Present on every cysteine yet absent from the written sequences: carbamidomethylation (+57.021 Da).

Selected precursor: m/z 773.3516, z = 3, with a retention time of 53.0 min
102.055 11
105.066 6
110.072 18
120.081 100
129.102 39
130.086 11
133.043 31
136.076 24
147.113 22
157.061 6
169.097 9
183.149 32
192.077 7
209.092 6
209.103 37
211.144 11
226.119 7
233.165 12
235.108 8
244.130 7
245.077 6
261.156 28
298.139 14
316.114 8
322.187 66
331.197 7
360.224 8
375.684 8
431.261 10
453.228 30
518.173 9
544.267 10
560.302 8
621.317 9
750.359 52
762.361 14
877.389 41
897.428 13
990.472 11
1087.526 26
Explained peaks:
147.113 → y1
261.156 → y2
360.224 → y3
431.261 → y4
560.302 → y5
762.361 → y7
877.389 → y8
990.472 → y9
1087.526 → y10
544.267 → y10(2+)
209.103 → b2
322.187 → b3
453.228 → b4
621.317 → b6
750.359 → b7
375.684 → b7(2+)
897.428 → b8
129.102 → y1-H2O
130.086 → y1-NH3
244.130 → y2-NH3
169.097 → int(PA)
183.149 → int(PL-CO)
211.144 → int(PL)
235.108 → int(FS)
245.077 → int(DE)
298.139 → int(PAE)
316.114 → int(DEA)
102.055 → immonium E
110.072 → immonium H
120.081 → immonium F
133.043 → immonium C(cam)
Proposed sequence: AHIMPAEFSSCPLN(+0.98)SDEAVNK
Reliability: very high, 99%
Mods: deamidation on N14 | Chemical formula: C98H152N26O35S2 | Theoretical neutral mass: 2317.0355 Da | Precursor mass error: -1.1 ppm | Explained intensity: 89% | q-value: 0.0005 | Order taken from the database: A1-H2, P5-A6, S9-C11, S15-D16

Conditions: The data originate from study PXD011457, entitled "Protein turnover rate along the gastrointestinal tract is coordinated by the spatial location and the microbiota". In terms of species, the sample is from Mus musculus. Conditions of this sample: fraction: SAX fraction pH 3. Proteins were proteolysed with trypsin. The peptide ions were fragmented by HCD.